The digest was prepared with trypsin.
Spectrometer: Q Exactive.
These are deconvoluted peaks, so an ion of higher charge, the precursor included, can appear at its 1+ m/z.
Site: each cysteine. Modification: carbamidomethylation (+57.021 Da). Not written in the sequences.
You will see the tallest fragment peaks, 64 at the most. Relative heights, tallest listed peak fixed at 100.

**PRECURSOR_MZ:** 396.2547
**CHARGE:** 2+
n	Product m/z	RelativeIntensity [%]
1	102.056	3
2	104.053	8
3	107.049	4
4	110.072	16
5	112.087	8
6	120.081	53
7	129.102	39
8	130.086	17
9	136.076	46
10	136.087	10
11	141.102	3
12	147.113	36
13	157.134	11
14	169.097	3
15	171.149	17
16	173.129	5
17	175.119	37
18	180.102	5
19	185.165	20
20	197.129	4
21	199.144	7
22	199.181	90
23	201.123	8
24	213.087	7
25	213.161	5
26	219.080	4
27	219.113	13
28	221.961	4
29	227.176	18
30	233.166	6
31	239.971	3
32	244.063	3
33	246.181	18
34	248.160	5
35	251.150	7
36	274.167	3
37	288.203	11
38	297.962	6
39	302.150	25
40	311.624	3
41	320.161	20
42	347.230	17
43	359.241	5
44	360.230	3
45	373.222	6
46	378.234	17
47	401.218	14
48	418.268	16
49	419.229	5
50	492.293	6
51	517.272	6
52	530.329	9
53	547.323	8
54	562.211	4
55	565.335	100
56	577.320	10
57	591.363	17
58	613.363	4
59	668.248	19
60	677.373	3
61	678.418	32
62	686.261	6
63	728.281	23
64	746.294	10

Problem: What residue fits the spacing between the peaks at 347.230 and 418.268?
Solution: Difference 71.038, in line with alanine (A) (residue mass 71.037).

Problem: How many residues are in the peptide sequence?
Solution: The peptide has 7 residues.

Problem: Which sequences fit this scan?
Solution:
1. LLFATVK, 99%

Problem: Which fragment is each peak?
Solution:
* 565.335 = y5
* 199.181 = a2
* 120.081 = immonium F
* 129.102 = y1-H2O
* 147.113 = y1
* 678.418 = y6
* 302.150 = internal-FAT-H2O
* 320.161 = internal-FAT
* 246.181 = y2
* 227.176 = b2
* 130.086 = y1-NH3
* 347.230 = y3
* 418.268 = y4
* 219.113 = internal-FA
* 201.123 = y4-NH3^2
* 547.323 = y5-H2O
* 419.229 = internal-FATV
* 274.167 = y5-H2O^2

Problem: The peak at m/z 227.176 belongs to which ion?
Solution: Peak m/z 227.176 -> b2: the first 2 residues (LL), charge 1+.

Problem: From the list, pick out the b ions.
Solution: b2.

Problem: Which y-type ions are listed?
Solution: y1, y2, y3, y4, y5 and y6.